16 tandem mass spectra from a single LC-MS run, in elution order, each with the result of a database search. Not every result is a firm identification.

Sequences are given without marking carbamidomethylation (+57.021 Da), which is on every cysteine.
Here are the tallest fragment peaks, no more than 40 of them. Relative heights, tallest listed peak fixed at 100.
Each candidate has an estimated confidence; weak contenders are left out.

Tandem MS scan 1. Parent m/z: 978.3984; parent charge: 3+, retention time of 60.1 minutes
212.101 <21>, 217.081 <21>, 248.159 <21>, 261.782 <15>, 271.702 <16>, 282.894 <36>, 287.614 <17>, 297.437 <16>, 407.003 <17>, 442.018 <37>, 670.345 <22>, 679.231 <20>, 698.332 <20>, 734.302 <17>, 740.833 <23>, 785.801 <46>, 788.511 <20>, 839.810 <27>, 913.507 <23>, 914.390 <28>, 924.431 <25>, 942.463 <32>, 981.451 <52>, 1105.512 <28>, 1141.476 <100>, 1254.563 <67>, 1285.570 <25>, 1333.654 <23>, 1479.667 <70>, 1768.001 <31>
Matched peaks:
248.159	y2+ +TK
698.332	y6+
924.431	y8+ +PE
981.451	y9+ +G
1141.476	y10+ +C
1254.563	y11+ +I
839.810	b15++
Candidate: DKDEEGGEDDTNCNVICGPEYSAETK isolated at M+1
Probability: 0.60

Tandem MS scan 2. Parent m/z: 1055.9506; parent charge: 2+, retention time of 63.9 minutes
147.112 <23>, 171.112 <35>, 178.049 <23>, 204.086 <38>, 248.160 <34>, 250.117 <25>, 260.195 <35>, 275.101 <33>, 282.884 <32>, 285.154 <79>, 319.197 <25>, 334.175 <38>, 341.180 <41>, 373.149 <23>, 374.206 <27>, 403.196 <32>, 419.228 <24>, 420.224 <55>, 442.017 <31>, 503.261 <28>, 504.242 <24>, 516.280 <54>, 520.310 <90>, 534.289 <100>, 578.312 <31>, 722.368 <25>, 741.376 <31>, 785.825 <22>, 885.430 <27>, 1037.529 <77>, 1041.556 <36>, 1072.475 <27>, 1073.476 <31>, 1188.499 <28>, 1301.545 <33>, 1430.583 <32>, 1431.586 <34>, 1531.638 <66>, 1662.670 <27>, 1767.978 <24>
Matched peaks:
147.112	y1+ +K
248.160	y2+ +T
319.197	y3+ +A
578.312	y6+ +STA
741.376	y7+ +Y
1072.475	y10+ +SED
1301.545	y12+ +ND
1430.583	y13+ +E
1531.638	y14+ +T
1662.670	y15+ +M
171.112	b2+ +LG
285.154	b3+ +N
1073.476	y10+ isotope
1431.586	y13+ isotope
Candidate: LGNYMTENDSEDYSTAATK isolated at M+1
Probability: 0.99

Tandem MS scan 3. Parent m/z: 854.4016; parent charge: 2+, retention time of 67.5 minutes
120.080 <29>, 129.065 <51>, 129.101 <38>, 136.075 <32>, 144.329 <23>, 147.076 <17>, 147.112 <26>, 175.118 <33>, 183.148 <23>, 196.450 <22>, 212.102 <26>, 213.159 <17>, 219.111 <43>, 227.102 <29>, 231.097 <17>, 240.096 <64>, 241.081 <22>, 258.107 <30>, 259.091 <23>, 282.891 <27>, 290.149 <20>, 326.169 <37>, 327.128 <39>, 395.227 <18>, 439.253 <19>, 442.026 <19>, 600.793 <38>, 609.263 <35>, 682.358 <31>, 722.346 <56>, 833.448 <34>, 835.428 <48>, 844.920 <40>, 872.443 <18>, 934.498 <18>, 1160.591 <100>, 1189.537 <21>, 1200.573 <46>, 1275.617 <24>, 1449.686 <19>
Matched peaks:
147.112	y1+ +K
609.263	y5+
722.346	y6+ +L
835.428	y7+ +I
934.498	y8+ +V
1160.591	y10+ +PE
1275.617	y11+ +D
1449.686	y13+ +SS
258.107	b2+ +EQ
129.101	y1-H2O+
240.096	b2-H2O+
241.081	b2-NH3+
327.128	b3-H2O+
326.169	internal-PEV
439.253	internal-PEVI
Candidate: EQSSDPEVILCNSTK isolated at M+1
Probability: 0.99

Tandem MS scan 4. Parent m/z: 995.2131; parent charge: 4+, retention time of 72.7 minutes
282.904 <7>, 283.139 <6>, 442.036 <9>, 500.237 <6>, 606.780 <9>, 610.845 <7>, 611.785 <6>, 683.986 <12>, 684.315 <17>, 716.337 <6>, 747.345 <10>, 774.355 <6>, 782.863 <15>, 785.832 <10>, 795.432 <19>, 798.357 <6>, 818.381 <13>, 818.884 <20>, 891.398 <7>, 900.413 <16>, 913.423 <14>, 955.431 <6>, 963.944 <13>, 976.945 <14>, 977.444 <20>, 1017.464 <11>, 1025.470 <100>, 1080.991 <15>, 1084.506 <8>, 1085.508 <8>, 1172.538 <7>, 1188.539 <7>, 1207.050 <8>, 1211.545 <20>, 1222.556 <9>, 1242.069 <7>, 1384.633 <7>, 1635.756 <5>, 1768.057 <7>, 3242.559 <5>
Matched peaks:
795.432	y7+
1084.506	y9+ +CE
1384.633	y11+ +YH
976.945	y17++
1025.470	y18++ +P
683.986	y18+++
1242.069	y22++
913.423	b9+
1211.545	b12+ +PSN
747.345	b15++ +PGQ
782.863	b16++ +A
1635.756	b17+ +A
818.381	b17++
963.944	b19++ +YQ
1080.991	y19-NH3++
774.355	b16-NH3++
891.398	b18-NH3++
955.431	b19-NH3++
283.139	internal-PGQ
500.237	internal-PHHQ
684.315	internal-PHHQPS
818.884	b17++ isotope
977.444	y17++ isotope
1085.508	y9+ isotope
Candidate: GGGEIPHHQPSNPGQAAYQPPAASQNYHCEPTPEPVR isolated at M+2
Probability: 0.90

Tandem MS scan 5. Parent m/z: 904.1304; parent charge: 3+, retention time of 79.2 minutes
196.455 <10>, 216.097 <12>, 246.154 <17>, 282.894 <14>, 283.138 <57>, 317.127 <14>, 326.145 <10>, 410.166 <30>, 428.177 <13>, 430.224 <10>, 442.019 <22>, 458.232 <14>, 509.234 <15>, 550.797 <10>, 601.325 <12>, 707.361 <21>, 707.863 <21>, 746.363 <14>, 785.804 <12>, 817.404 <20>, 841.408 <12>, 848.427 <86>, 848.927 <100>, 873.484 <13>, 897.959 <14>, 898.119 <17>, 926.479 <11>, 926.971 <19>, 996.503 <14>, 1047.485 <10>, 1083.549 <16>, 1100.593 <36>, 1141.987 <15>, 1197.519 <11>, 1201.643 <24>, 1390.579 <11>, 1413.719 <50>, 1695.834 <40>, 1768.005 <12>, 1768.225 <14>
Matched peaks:
1100.593	y9+
550.797	y9++
1201.643	y10+ +T
601.325	y10++
1413.719	y12+ +PD
707.361	y12++
1695.834	y15+ +PGQ
848.427	y15++
897.959	y16++ +V
926.479	y17++ +G
1083.549	y20++ +SNL
216.097	b2+ +QS
326.145	b3-H2O+
428.177	b4-NH3+
841.408	b8-NH3+
996.503	b10-H2O+
898.119	precursor-NH3+++
283.138	internal-PGQ
707.863	y12++ isotope
848.927	y15++ isotope
Candidate: QSQTVSNLGVPGQPDTPEVTREELK isolated at M+1
Probability: 0.90

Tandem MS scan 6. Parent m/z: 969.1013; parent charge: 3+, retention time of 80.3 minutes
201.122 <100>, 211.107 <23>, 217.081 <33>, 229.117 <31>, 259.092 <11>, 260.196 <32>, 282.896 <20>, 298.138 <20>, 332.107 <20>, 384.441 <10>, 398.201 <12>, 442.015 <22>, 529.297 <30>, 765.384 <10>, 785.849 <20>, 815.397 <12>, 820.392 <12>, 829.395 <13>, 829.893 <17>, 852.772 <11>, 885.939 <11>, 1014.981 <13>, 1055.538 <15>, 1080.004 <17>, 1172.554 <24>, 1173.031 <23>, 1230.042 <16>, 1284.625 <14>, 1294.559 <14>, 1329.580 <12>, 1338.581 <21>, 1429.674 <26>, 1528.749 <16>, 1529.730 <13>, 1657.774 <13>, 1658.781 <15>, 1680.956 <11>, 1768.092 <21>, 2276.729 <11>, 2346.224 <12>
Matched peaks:
260.196	y2+ +LK
529.297	y5+ +GPD
1429.674	y12+
1528.749	y13+ +V
1657.774	y14+ +E
829.395	y14++
885.939	y15++ +L
1014.981	y17++ +EE
1230.042	y21++
1294.559	y22++ +E
229.117	b2+ +EV
820.392	y14-H2O++
1329.580	y23-NH3++
211.107	b2-H2O+
298.138	b3-H2O+
201.122	a2+
217.081	internal-SE
259.092	internal-EE
332.107	internal-SED
398.201	internal-KGPD
829.893	y14++ isotope
1658.781	y14+ isotope
Candidate: EVSEDGEEEELEVEQEEEQKGPDLK isolated at M+2
Probability: 0.90

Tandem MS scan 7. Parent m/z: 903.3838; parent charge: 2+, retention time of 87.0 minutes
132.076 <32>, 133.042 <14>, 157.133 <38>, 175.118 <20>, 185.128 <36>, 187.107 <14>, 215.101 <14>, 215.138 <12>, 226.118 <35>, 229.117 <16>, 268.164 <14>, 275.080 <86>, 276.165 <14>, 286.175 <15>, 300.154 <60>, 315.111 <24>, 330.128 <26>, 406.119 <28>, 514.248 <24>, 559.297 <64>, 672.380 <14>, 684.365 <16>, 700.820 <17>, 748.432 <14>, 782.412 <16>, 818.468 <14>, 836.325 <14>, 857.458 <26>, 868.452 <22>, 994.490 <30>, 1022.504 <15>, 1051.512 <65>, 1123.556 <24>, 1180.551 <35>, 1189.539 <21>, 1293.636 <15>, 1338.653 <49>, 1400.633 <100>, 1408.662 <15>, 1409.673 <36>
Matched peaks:
175.118	y1+ +R
276.165	y2+ +T
559.297	y4+ +PW
672.380	y5+ +L
857.458	y7+ +GQ
1189.539	y10+ +GCD
1400.633	y12+ +PN
700.820	y12++
275.080	b2+ +NC
406.119	b3+ +M
133.042	imm(C(cam))
Candidate: NCMPNGCDGQLPWTR
Probability: 0.99

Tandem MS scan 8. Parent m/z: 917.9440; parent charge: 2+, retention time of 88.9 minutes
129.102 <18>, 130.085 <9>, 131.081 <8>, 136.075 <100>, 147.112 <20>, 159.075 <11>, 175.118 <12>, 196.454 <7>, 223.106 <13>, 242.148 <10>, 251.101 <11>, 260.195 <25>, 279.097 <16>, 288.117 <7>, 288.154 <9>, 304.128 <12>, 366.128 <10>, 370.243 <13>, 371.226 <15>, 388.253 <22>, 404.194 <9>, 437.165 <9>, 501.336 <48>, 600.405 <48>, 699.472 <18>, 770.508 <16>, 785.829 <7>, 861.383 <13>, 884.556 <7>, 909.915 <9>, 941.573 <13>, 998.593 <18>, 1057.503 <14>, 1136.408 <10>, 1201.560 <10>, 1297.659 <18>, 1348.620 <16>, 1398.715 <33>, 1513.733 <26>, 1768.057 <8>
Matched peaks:
147.112	y1+ +K
260.195	y2+ +L
388.253	y3+ +Q
501.336	y4+ +L
600.405	y5+ +V
699.472	y6+ +V
770.508	y7+ +A
884.556	y8+ +N
941.573	y9+ +G
998.593	y10+ +G
1297.659	y13+ +N[Ammonia-loss]DS
1398.715	y14+ +T
1513.733	y15+ +D
159.075	b2+ +AS
437.165	b4+ +YD
1136.408	b12+
129.102	y1-H2O+
130.085	y1-NH3+
370.243	y3-H2O+
371.226	y3-NH3+
304.128	b3-H2O+
131.081	a2+
223.106	internal-SY-CO
242.148	internal-LQ
251.101	internal-SY
279.097	internal-YD
366.128	internal-SYD
136.075	imm(Y)
Candidate: ASYDTN[Ammonia-loss]DSGGNAVVLQLK
Probability: 0.70

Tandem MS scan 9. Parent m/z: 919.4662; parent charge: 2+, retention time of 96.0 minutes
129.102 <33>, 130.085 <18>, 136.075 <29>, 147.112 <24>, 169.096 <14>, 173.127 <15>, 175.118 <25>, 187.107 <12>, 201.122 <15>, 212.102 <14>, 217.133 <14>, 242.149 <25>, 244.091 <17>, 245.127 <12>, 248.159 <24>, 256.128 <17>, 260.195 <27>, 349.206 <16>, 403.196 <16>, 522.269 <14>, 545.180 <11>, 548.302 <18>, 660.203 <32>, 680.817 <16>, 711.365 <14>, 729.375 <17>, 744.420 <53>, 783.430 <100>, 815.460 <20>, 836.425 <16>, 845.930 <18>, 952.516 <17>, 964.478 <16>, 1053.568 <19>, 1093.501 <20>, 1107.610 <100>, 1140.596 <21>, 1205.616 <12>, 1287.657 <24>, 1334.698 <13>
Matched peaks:
147.112	y1+ +K
248.159	y2+ +T
349.206	y3+ +T
548.302	y5+ +AQ
744.420	y7+ +PV
815.460	y8+ +A
952.516	y9+ +H
1053.568	y10+ +T
1140.596	y11+ +S
1287.657	y12+ +F
245.127	b2+ +FP
403.196	b4+ +AS
1093.501	b10+
129.102	y1-H2O+
130.085	y1-NH3+
836.425	y16-H2O++
217.133	a2+
256.128	internal-PAS
Candidate: FPASFFSTHAPVAQTTK isolated at M+1
Probability: 0.99

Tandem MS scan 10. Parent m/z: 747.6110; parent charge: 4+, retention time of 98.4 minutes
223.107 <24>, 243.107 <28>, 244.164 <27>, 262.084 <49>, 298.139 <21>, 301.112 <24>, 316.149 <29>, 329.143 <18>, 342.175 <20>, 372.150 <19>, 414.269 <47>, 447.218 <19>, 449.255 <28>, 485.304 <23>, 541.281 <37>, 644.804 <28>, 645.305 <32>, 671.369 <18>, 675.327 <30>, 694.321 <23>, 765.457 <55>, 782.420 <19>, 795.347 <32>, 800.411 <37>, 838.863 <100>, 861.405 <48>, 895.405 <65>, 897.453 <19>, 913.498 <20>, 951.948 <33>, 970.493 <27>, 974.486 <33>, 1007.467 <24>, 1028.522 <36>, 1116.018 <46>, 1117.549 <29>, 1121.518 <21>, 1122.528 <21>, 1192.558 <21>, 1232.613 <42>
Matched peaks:
541.281	y4+
782.420	y6+ +QI
897.453	y7+ +D
694.321	y11++
795.347	y13++ +SD
838.863	y14++ +S
895.405	y15++ +L
951.948	y16++ +L
1116.018	y19++ +AEQ
316.149	b3+ +VTD
1007.467	y17-NH3++
298.139	b3-H2O+
329.143	internal-DVN
342.175	internal-VNQ
Candidate: VTDVNQVAEQLLSSDSCDKDQIHQTR isolated at M+1
Probability: 0.85

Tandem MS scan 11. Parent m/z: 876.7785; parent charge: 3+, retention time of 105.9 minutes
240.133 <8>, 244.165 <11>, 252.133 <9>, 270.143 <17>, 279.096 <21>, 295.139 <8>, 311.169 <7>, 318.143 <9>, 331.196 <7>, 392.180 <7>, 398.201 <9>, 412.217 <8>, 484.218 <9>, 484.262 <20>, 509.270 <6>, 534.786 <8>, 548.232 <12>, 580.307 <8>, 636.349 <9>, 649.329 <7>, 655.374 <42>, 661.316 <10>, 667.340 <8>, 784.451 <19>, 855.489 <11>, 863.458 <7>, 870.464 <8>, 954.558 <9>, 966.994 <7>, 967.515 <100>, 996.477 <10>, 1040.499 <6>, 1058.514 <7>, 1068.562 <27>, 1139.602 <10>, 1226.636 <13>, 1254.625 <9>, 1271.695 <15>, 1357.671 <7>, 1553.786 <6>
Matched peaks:
244.165	y2+ +PK
331.196	y3+ +S
655.374	y6+ +PLN
870.464	y8+ +SQ
967.515	y9+ +P
484.262	y9++
1068.562	y10+ +T
534.786	y10++
1139.602	y11+ +A
1226.636	y12+ +S
279.096	b2+ +YD
392.180	b3+ +I
661.316	b6+ +PAT
1058.514	b11+
1254.625	b13+ +PV
1040.499	b11-H2O+
240.133	internal-PAA
252.133	internal-PAT-H2O
270.143	internal-PAT
311.169	internal-PAAA
398.201	internal-PAAAS
412.217	internal-PLNS
509.270	internal-PLNSP
Candidate: YDIPATPAAASPVM[Oxidation]SATPSQPLNSPK isolated at M+1
Probability: 0.65
Other candidates: YDIPATPAAASP[Oxidation]VMSATPSQPLNSPK isolated at M+1 (0.30)

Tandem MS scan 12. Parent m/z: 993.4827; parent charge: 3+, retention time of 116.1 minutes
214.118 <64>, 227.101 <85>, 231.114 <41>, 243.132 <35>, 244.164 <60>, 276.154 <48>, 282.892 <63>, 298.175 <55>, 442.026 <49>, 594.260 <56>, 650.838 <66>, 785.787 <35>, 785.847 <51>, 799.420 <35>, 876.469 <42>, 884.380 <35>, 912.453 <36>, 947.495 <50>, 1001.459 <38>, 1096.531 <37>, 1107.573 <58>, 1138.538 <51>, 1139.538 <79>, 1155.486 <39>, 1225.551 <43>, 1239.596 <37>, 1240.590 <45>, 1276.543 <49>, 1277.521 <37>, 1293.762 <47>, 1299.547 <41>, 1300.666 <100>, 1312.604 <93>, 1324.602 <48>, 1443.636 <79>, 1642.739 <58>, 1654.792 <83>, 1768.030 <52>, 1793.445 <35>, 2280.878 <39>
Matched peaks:
276.154	y2+ +EK
876.469	y8+
947.495	y9+ +A
1300.666	y12+ +PQQ
650.838	y12++
799.420	y15++ +PLS
Candidate: YSVNEPTYAEPEPLSPQQASLSAIEEK isolated at M+1
Probability: 0.40
Other candidates: YSVN[Deamidated]EPTYAEPEPLSPQQASLSAIEEK (0.20)

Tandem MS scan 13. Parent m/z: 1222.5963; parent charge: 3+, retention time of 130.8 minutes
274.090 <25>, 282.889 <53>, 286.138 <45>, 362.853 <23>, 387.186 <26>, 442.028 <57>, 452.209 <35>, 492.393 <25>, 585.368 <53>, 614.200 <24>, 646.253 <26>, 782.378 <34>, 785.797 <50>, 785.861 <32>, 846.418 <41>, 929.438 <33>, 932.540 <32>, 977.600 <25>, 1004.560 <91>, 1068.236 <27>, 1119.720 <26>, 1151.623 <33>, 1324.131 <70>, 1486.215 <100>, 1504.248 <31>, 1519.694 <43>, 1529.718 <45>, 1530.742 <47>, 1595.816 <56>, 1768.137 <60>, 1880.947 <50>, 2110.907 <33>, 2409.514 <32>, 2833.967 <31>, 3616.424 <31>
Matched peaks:
585.368	y5+
1004.560	y9+
1151.623	y10+ +F
1595.816	y14+
1880.947	y17+ +PTS
1324.131	y24++
1486.215	y27++ +PNL
1529.718	y28++ +S
286.138	b3-H2O+
387.186	b4-H2O+
Candidate: TTTTTTSPNLPMSSYSNPTSPEFAFPNHAPSLIR isolated at M+1
Probability: 0.60

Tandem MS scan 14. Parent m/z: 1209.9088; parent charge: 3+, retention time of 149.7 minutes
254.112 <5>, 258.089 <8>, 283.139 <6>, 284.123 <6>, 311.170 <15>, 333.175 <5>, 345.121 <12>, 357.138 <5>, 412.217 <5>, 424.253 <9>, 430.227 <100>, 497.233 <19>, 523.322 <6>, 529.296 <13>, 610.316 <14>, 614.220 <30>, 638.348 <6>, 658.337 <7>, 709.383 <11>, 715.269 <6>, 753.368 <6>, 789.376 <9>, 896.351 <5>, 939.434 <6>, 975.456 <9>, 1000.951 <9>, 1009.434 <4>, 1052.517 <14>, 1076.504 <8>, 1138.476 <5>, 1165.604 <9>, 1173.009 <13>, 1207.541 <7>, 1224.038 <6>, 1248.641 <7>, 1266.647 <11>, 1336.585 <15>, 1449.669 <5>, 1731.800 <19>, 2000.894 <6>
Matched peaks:
333.175	y3+ +GEK
430.227	y4+ +P
529.296	y5+ +V
658.337	y6+ +E
789.376	y7+ +M
975.456	y8+ +W
1076.504	y9+ +T
1207.541	y10+ +M
1336.585	y11+ +E
1449.669	y12+ +I
1731.800	y15+ +PNA
2000.894	y18+ +PGD
1000.951	y18++
284.123	b3+ +ADP
497.233	b5+ +NV
610.316	b6+ +I
709.383	b7+ +V
939.434	b9+ +DD
1052.517	b10+ +L
1165.604	b11+ +L
1266.647	b12+ +T
412.217	y4-H2O+
1248.641	b12-H2O+
283.139	internal-PNA
311.170	internal-PNV
345.121	internal-CSP
357.138	internal-SPGD
424.253	internal-PNVI
523.322	internal-PNVIV
638.348	internal-PNVIVD
Candidate: ADPNVIVDDLLTP[Oxidation]CSPGDPNAIEMTWMEVPGEK isolated at M+1
Probability: 0.70
Other candidates: ADPNVIVDDLLTPCSP[Oxidation]GDPNAIEMTWMEVPGEK isolated at M+1 (0.15)

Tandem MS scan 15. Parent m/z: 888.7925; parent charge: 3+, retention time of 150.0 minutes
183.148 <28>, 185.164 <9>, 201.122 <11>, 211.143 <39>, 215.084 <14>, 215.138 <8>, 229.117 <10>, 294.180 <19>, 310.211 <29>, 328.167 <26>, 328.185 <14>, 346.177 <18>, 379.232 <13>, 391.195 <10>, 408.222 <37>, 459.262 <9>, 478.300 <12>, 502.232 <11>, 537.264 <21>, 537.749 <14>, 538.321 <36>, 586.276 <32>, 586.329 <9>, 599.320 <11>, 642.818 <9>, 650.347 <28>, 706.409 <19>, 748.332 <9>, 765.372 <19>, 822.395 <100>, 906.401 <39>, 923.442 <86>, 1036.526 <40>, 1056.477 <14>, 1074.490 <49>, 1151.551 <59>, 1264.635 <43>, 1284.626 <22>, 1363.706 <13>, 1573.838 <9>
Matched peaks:
294.180	y2+ +FK
408.222	y3+ +N
537.264	y4+ +E
650.347	y5+ +L
765.372	y6+ +D
822.395	y7+ +G
923.442	y8+ +T
1036.526	y9+ +L
1151.551	y10+ +D
1264.635	y11+ +L
1363.706	y12+ +V
346.177	b3+ +MTL
459.262	b4+ +L
748.332	b6+ +CE
906.401	b8+ +SA
1074.490	b10+ +PA
391.195	y3-NH3+
215.084	b2-H2O+
328.167	b3-H2O+
1056.477	b10-H2O+
201.122	internal-LD-CO
215.138	internal-TL
229.117	internal-LD
328.185	internal-VLD
Candidate: MTLLCESAPAP[Oxidation]LVLDLTGDLENFK isolated at M+1
Probability: 0.90

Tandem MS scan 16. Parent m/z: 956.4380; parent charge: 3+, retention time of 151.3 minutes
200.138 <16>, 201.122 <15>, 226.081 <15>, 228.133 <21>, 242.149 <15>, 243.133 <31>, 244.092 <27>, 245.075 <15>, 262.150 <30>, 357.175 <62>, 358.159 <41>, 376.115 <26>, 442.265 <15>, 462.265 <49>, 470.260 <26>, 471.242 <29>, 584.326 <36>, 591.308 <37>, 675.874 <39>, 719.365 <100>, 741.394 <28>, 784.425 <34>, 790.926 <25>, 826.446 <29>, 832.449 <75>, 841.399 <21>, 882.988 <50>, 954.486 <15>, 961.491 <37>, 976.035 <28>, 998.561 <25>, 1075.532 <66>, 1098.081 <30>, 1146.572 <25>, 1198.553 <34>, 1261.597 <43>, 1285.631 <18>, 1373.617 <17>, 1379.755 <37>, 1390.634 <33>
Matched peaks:
262.150	y2+ +SR
462.265	y4+ +SL
591.308	y5+ +E
719.365	y6+ +Q
832.449	y7+ +I
961.491	y8+ +E
1075.532	y9+ +N
1146.572	y10+ +A
1261.597	y11+ +D
1390.634	y12+ +E
243.133	b2+ +IE
357.175	b3+ +N
470.260	b4+ +I
841.399	b7+ +QDQ
954.486	b8+ +L
1198.553	b10+ +ED
1373.617	y12-NH3+
442.265	a4+
200.138	internal-NI-CO
201.122	internal-SL
226.081	internal-EN-H2O
228.133	internal-NI
242.149	internal-IQ
244.092	internal-EN
245.075	internal-ED
358.159	internal-LED
376.115	internal-EDM
Candidate: IENIQDQLEDMM[Oxidation]EDANEIQESLSR isolated at M+1
Probability: 0.50
Other candidates: IENIQDQLEDM[Oxidation]MEDANEIQESLSR isolated at M+1 (0.35)

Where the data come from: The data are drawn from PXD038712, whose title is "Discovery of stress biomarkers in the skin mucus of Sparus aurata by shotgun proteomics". Sample origin: Sparus aurata. Recorded for this sample: material: skin mucus; treatment: repeated net-handling. Proteins were subjected to digestion with trypsin. The spectra were recorded on Q Exactive.